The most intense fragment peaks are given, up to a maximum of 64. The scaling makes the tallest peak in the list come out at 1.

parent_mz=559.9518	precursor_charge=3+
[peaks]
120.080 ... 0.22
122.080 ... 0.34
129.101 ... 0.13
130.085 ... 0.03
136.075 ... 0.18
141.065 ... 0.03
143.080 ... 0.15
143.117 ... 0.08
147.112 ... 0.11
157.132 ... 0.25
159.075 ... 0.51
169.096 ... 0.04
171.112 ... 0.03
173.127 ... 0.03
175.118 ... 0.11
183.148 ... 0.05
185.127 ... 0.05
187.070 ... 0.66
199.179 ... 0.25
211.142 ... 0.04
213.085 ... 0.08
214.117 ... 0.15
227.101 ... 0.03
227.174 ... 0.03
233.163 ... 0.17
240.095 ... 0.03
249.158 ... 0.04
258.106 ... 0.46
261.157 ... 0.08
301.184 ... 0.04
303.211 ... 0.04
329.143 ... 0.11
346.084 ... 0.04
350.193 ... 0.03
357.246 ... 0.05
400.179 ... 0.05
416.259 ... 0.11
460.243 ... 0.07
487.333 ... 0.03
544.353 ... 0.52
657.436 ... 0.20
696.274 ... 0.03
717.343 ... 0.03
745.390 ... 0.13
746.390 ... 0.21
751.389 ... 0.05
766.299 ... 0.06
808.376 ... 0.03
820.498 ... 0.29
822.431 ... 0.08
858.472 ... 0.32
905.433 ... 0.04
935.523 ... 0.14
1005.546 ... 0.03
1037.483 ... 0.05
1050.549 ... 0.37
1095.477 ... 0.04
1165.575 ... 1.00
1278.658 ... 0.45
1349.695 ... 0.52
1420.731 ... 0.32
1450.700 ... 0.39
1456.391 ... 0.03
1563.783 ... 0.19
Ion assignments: y1 +K 147.112 | y2 +R 303.211 | y4 +AI 487.333 | y5 +G 544.353 | y6 +L 657.436 | y7 +Y 820.498 | y8 +D 935.523 | y9 +D 1050.549 | y10 +D 1165.575 | y11 +I 1278.658 | y12 +A 1349.695 | y13 +A 1420.731 | y14++ +A 746.390 | b2 +DA 187.070 | b3 +A 258.106 | b4 +A 329.143 | b5 +A 400.179 | y1-H2O 129.101 | y1-NH3 130.085 | b3-H2O 240.095 | a2 159.075 | int AA 143.080 | int LG-CO 143.117 | int AI-CO 157.132 | int LG 171.112 | int AI 185.127 | int AAA 214.117 | int DDD 346.084 | immonium Y 136.075
Proposed sequence: DAAAAIDDDYLGAIRK (high)
PTMs: none | Precursor mass error: -2.0 ppm | Bond coverage: 13 of 15 | Observed mass: 1676.834 Da | Peptide ends: one end was not made by the enzyme

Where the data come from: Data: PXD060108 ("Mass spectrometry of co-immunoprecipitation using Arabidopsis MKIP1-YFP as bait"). This one is from Arabidopsis thaliana. Protease used: trypsin. Which instrument? Q Exactive. Charge deconvolution was applied to those fragments whose charge was readable.